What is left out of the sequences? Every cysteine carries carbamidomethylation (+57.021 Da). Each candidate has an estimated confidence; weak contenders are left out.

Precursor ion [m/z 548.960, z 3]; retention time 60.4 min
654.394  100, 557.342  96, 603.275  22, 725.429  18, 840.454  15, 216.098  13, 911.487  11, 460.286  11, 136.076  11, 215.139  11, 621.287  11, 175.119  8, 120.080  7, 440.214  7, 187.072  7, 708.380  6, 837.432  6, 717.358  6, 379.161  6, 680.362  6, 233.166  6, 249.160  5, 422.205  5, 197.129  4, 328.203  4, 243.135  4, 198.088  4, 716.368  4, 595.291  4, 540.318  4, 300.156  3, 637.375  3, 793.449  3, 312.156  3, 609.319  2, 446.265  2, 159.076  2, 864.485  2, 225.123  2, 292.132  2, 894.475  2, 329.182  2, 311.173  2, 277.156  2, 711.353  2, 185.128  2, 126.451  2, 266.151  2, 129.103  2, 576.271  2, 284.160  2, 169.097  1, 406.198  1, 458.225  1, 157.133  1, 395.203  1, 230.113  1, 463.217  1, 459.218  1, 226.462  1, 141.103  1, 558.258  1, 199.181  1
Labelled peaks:
immonium Y	136.076
int AP-CO	141.103
int LA-CO	157.133
int AD-CO	159.076
int AP	169.097
y1	175.119
int LA	185.128
int AD	187.072
int SQ-H2O	198.088
a2	215.139
int SQ	216.098
b2-H2O	225.123
b2	243.135
int YL-CO	249.160
int APP	266.151
int YL	277.156
int PSV	284.160
int LAD	300.156
int LSQ-H2O	311.173
b3-H2O	312.156
int LSQ	329.182
int SQY	379.161
b4-H2O	440.214
b4	458.225
y4	460.286
int YLAD	463.217
y5-NH3	540.318
y5	557.342
b5-H2O	603.275
b5	621.287
y6-NH3	637.375
y6	654.394
b6-H2O	716.368
y7	725.429
y8	840.454
y9-NH3	894.475
y9	911.487
Sequence: ELSQYLADAPPSVVR (99%)
Share of listed intensity explained: 83% | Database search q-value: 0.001 | Source protein: Dipeptidyl peptidase 3 (SMACR_04358, A0A8S9A2N1) | Taxon: Sordaria macrospora | Specificity: one end was not made by the enzyme | Order not fixed by the main ion series: E1-L2, S3-Q4, S12-V14

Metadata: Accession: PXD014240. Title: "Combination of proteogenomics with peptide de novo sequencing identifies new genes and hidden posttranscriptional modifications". Source species: Sordaria macrospora. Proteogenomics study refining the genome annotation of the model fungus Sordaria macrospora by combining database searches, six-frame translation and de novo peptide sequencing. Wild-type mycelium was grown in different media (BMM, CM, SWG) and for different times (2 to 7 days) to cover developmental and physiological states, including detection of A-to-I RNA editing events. Sample conditions: strain: R19027 (wild type); genotype: wild type; genome: PRJNA391581; material: mycelium; time: 7 days; medium: BMM liquid medium; method: trypsin digestion, pH 8. Digested with trypsin.